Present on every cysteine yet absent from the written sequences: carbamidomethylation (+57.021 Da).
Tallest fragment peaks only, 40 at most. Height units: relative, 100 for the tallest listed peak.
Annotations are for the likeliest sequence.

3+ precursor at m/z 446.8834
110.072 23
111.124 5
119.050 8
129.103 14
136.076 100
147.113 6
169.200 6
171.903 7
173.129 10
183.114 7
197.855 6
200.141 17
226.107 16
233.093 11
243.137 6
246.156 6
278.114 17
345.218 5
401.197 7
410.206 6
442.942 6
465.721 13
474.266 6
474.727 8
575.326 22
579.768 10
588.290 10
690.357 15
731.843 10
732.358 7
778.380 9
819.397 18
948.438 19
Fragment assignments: y1 at 147.113 | y5 at 575.326 | y6 at 690.357 | y7 at 819.397 | y7^2 at 410.206 | y8 at 948.438 | y8^2 at 474.727 | y10^2 at 588.290 | b2 at 278.114 | y1-H2O at 129.103 | y7-H2O^2 at 401.197 | y8-H2O^2 at 465.721 | y10-NH3^2 at 579.768 | imm Y at 136.076
Likeliest peptide: YNIEEDGTNRK
Reliability: 99%
Theoretical neutral mass: 1337.6212 Da
Precursor mass error: +5.4 ppm
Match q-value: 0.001
Protein: Obscurin isoform X1 (OBSCN, A0ABM5GMK9)
Measured neutral mass: 1337.628 Da
Order taken from the database: G7-R10

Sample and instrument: The study covers Anolis carolinensis and Pogona vitticeps. The sample: material: back skin. Digestion protease: trypsin. Instrument: Orbitrap Exploris 480, HCD.